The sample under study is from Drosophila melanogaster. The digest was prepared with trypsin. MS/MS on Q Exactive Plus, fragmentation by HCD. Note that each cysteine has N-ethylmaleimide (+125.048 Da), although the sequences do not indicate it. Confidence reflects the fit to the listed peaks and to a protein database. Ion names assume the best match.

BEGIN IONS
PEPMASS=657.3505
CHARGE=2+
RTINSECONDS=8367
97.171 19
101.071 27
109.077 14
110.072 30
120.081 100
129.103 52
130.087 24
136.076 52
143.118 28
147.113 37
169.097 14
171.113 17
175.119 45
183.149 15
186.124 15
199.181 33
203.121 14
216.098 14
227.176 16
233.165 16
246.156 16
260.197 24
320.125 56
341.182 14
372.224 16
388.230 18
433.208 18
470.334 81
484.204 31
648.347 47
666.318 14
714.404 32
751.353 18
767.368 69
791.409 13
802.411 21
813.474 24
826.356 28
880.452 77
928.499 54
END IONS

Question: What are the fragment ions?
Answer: 147.113 y1 +K, 260.197 y2 +L, 470.334 y4 +PL, 714.404 y6 +ED, 813.474 y7 +V, 928.499 y8 +D, 216.098 b2 +QS, 129.103 y1-H2O, 130.087 y1-NH3, 484.204 b5-NH3, 826.356 b8-H2O, 101.071 a1, 648.347 prec-H2O 2+

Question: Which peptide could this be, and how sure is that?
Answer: QSGLDVEDPLLK - firm

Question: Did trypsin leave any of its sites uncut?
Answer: None present.

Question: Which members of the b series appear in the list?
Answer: b2.